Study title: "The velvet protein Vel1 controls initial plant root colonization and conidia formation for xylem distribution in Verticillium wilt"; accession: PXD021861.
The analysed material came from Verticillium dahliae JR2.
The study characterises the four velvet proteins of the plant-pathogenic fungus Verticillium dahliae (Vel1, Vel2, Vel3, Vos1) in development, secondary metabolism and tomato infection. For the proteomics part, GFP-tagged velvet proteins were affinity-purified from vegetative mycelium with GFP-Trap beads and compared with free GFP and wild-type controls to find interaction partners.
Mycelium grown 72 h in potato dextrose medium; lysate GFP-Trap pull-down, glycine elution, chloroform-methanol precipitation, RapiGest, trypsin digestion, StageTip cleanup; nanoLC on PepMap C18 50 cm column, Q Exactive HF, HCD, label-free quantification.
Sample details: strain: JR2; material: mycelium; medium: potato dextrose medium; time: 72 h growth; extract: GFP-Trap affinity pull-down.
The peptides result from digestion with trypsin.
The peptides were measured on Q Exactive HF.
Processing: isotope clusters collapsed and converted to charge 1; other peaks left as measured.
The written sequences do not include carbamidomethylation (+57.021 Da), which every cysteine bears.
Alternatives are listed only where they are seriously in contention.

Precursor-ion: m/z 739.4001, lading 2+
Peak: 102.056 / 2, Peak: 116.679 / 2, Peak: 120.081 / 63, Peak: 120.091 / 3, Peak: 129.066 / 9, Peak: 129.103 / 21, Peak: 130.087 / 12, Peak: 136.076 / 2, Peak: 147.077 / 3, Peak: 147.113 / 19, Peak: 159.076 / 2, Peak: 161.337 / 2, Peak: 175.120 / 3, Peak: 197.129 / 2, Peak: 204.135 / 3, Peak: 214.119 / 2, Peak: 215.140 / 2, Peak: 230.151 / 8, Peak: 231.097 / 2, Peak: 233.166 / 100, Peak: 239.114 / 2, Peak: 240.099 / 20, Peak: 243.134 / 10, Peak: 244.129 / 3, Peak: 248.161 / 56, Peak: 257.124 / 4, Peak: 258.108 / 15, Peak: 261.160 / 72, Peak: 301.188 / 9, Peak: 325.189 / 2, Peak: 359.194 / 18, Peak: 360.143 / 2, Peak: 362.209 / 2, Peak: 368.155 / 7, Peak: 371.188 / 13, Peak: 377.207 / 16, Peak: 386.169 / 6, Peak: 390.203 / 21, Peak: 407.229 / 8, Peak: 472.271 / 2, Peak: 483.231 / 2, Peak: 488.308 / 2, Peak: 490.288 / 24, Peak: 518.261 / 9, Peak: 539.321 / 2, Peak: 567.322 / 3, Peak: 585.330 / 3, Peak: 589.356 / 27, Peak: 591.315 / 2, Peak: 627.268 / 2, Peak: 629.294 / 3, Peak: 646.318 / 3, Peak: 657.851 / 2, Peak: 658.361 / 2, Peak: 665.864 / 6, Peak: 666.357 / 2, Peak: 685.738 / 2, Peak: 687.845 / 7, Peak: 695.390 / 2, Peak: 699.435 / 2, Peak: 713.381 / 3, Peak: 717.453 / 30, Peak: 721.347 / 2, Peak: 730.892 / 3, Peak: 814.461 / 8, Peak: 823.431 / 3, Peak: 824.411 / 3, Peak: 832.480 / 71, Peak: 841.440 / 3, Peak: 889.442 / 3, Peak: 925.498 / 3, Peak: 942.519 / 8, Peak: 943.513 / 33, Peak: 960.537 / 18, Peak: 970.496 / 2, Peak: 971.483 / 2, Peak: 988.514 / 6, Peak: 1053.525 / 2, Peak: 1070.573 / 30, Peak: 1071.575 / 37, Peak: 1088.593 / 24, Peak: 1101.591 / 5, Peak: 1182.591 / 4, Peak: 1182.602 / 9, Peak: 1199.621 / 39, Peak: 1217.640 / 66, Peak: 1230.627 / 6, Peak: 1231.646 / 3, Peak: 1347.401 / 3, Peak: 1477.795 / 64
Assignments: 147.113 is y1 | 248.161 is y2 | 377.207 is y3 | 490.288 is y4 | 589.356 is y5 | 717.453 is y6 | 832.480 is y7 | 960.537 is y8 | 1088.593 is y9 | 1217.640 is y10 | 665.864 is y11²⁺ | 261.160 is b2 | 390.203 is b3 | 518.261 is b4 | 646.318 is b5 | 889.442 is b7 | 988.514 is b8 | 1101.591 is b9 | 1230.627 is b10 | 129.103 is y1-H2O | 130.087 is y1-NH3 | 230.151 is y2-H2O | 359.194 is y3-H2O | 472.271 is y4-H2O | 699.435 is y6-H2O | 814.461 is y7-H2O | 942.519 is y8-H2O | 943.513 is y8-NH3 | 1070.573 is y9-H2O | 1071.575 is y9-NH3 | 1199.621 is y10-H2O | 629.294 is b5-NH3 | 970.496 is b8-H2O | 971.483 is b8-NH3 | 233.166 is a2 | 362.209 is a3 | 730.892 is prec-NH3²⁺ | 1477.795 is prec | 215.140 is internal LE-CO | 231.097 is internal ET | 240.099 is internal EQ-H2O | 243.134 is internal LE | 244.129 is internal N(deam)K | 257.124 is internal QQ | 258.108 is internal EQ | 368.155 is internal EQQ-H2O | 386.169 is internal EQQ | 102.056 is imm E | 120.081 is imm F
Assignment: FLEQQN(deam)KVLETK (prob. 0.99)
PTMs: deamidation on N6
Theoretical neutral mass: 1476.7824 Da
Precursor error: +2.2 ppm
Share of listed intensity explained: 88%
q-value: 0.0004
Protein match: Keratin, type II cytoskeletal 6A (KRT6A, P02538)
Position in protein: 183-194
Species: Homo sapiens
Measured neutral mass: 1476.786 Da
Residues whose order the peaks leave open: none